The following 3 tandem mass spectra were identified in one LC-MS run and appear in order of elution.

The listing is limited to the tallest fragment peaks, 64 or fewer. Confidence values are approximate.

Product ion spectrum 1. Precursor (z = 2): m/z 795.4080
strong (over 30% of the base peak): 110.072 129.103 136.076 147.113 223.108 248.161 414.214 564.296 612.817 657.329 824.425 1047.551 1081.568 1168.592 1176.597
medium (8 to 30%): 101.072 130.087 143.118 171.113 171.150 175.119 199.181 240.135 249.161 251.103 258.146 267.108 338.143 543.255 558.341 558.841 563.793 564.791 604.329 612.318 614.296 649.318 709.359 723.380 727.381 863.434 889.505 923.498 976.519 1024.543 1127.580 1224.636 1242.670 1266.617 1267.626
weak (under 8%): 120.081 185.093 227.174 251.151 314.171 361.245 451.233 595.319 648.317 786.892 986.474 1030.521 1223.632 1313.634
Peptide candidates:
1) YLHEALMQNEITK (very high, 99%)
Error: +6.0 ppm
Source protein: Sacsin (SACS, Q9NZJ4)
Protein positions: 2322-2334
Species: Homo sapiens
Stretches of unproven order: Y1-L2, M7-Q8, N9-E10
Identified fragments:
mz,ion
147.113,y1
248.161,y2
361.245,y3
604.329,y5
863.434,y7
976.519,y8
1047.551,y9
1176.597,y10
1313.634,y11
657.329,y11++
414.214,b3
543.255,b4
614.296,b5
727.381,b6
986.474,b8
129.103,y1-H2O
130.087,y1-NH3
1030.521,y9-NH3
648.317,y11-H2O++
709.359,b6-H2O
249.161,a2
786.892,parent-NH3++
251.151,internal-LH
267.108,internal-HE
314.171,internal-EAL
451.233,internal-LHEA
101.072,imm(Q)
110.072,imm(H)
136.076,imm(Y)

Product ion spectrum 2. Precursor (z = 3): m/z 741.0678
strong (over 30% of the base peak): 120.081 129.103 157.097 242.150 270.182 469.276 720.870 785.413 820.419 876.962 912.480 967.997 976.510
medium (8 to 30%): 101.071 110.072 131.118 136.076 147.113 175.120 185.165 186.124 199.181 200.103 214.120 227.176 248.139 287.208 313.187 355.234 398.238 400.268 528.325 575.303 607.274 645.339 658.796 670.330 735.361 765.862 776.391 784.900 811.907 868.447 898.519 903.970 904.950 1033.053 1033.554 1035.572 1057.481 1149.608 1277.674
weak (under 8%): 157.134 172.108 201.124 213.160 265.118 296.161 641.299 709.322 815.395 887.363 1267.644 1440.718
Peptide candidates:
1) (carb)-LLQALAQYQNHLQEQPRK (very high, 99%)
Error: +2.3 ppm
Source protein: Myb-binding protein 1A (MYBBP1A, Q9BQG0)
Protein positions: 162-179
Species: Homo sapiens
Stretches of unproven order: L12-E14, P16-R17
Identified fragments:
mz,ion
147.113,y1
400.268,y3
528.325,y4
898.519,y7
1035.572,y8
1149.608,y9
575.303,y9++
1277.674,y10
1440.718,y11
720.870,y11++
784.900,y12++
820.419,y13++
876.962,y14++
912.480,y15++
976.510,y16++
1033.053,y17++
157.097,b1
270.182,b2
398.238,b3
469.276,b4
776.391,y12-NH3++
811.907,y13-NH3++
868.447,y14-NH3++
903.970,y15-NH3++
967.997,y16-NH3++
129.103,a1
172.108,internal-QA-CO
200.103,internal-QA
242.150,internal-LQ
313.187,internal-LQA
101.071,imm(Q)
110.072,imm(H)
136.076,imm(Y)
1033.554,y17++ M+1

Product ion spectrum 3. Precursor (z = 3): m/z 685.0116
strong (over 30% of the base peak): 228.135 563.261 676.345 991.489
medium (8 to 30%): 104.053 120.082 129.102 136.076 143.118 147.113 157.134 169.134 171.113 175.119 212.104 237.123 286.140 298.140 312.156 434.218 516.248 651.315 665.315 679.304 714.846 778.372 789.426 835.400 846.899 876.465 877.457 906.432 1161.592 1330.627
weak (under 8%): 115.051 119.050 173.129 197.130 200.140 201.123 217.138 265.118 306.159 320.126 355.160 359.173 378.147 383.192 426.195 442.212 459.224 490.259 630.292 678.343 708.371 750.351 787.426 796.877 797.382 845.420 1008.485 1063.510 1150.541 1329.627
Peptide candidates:
1) (carb)-APVDFGYVGIDSILEQMR (very high, 99%)
Error: +7.0 ppm
Source protein: Septin-9 (SEPTIN9, Q9UHD8)
Protein positions: 272-289
Species: Homo sapiens
Stretches of unproven order: V3-D4, F5-G6, Y7-V8, G9-I10
Identified fragments:
mz,ion
175.119,y1
306.159,y2
434.218,y3
563.261,y4
676.345,y5
789.426,y6
876.465,y7
991.489,y8
1161.592,y10
115.051,b1
212.104,b2
426.195,b4
630.292,b6
143.118,internal-GI-CO
169.134,internal-PV-CO
171.113,internal-GI
173.129,internal-SI-CO
197.130,internal-PV
201.123,internal-SI
286.140,internal-GID
312.156,internal-PVD
320.126,internal-DFG
459.224,internal-PVDF
516.248,internal-PVDFG
104.053,imm(M)
120.082,imm(F)
136.076,imm(Y)

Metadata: The origin of the sample is Homo sapiens. Recorded for this sample: material: cell line; strain: TOV112D. Proteins were subjected to digestion with trypsin. Acquired with HCD fragmentation.